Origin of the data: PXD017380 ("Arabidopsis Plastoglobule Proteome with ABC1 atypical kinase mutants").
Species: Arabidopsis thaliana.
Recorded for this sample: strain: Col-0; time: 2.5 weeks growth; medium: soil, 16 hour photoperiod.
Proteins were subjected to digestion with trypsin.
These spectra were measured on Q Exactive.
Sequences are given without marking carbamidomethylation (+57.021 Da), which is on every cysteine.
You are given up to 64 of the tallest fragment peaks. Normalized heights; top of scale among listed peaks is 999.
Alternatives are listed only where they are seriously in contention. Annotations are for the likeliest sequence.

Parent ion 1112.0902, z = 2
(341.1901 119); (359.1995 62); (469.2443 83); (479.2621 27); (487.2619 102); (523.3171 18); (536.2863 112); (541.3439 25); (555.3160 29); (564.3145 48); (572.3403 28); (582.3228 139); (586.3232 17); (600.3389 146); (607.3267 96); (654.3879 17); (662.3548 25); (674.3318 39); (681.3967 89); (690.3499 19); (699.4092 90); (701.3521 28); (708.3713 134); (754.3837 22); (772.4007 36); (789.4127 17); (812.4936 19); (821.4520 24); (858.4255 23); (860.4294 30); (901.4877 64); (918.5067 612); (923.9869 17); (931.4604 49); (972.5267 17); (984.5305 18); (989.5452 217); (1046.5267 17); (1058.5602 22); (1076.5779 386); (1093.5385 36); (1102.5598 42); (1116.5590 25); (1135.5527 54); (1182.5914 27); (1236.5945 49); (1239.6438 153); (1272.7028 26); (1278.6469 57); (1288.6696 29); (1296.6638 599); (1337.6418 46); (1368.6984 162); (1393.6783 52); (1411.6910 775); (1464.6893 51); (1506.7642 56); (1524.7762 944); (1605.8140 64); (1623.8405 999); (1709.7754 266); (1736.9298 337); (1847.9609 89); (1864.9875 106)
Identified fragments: b4 359.1995; b5-H2O 469.2443; y4 479.2621; y5 536.2863; a6 572.3403; b6-H2O 582.3228; b6 600.3389; y6 607.3267; b7-H2O 681.3967; b7 699.4092; y7 708.3713; y15-NH3(2+) 754.3837; b8 812.4936; y8 821.4520; y9-NH3 901.4877; y9 918.5067; y18-H2O(2+) 923.9869; y10-NH3 972.5267; b10 984.5305; y10 989.5452; y11-H2O 1058.5602; y11 1076.5779; y12 1239.6438; y13-H2O 1278.6469; y13 1296.6638; y14-H2O 1393.6783; y14 1411.6910; y15-H2O 1506.7642; y15 1524.7762; y16 1623.8405; y17 1736.9298; y18-NH3 1847.9609; y18 1864.9875
Ranking: {"SATVQIVIDGYSAPLTAGNFAK": "99%"}
Formula: C100H159N25O32
Theoretical neutral mass: 2222.1583 Da
Bond coverage: 15 of 21
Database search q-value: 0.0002
Precursor neutral mass: 2222.166 Da
Stretches of unproven order: S1-V4, N19-K22